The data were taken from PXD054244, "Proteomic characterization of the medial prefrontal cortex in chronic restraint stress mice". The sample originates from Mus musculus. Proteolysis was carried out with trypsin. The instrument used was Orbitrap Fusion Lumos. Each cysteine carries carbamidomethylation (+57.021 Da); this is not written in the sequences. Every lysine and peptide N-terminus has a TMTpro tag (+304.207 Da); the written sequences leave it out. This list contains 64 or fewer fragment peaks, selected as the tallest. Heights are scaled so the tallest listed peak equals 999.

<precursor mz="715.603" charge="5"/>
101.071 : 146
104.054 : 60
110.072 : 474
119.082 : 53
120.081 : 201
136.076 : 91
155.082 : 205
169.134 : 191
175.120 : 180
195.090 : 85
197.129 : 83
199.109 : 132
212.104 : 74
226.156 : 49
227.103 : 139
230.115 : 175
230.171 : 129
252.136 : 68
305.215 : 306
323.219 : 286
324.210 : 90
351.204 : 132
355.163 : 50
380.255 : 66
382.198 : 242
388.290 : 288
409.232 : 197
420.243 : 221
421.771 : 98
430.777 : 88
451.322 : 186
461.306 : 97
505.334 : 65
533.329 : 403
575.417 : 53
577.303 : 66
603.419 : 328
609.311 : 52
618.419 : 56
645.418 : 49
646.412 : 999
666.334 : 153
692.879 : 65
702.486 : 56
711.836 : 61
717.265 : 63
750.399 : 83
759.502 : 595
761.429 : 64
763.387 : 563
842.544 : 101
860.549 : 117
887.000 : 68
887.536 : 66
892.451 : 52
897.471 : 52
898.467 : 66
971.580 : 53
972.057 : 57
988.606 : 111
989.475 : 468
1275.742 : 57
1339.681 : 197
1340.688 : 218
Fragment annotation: 175.120 = y(1) +R, 409.232 = y(3) +PH, 609.311 = y(5) +AE, 666.334 = y(6) +G, 763.387 = y(7) +P, 382.198 = y(7)²⁺, 989.475 = y(9) +PE, 1339.681 = y(13), 420.243 = b(1) +D, 533.329 = b(2) +I, 646.412 = b(3) +L, 759.502 = b(4) +I, 860.549 = b(5) +T, 988.606 = b(6) +Q, 842.544 = b(5)-H2O, 971.580 = b(6)-NH3, 505.334 = a(2), 618.419 = a(3), 155.082 = internal PG, 169.134 = internal PV-CO, 197.129 = internal PV, 199.109 = internal PE-CO, 212.104 = internal TQ-H2O, 227.103 = internal PE, 230.115 = internal TQ, 252.136 = internal PGP, 351.204 = internal PGPV, 355.163 = internal EPGA, 577.303 = internal PGPVPE, 603.419 = internal GLK, 702.486 = internal VGLK, 101.071 = Q immonium, 104.054 = M immonium, 110.072 = H immonium, 305.215 = intact tag, 1340.688 = y(13) M+1
Candidate peptides:
1. DILITQMGTAQGVGLKPGPVPEPGAEPHR, 90%
Theoretical neutral mass: 3572.9634 Da
Share of listed intensity explained: 74%
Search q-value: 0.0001
From protein: Protein bassoon (Bsn, O88737)
Protein positions: 1820-1848
Taxon: Mus musculus
Measured neutral mass: 3572.979 Da
Stretches of unproven order: M7-K16, P17-V20, P21-E22, A25-E26, P27-H28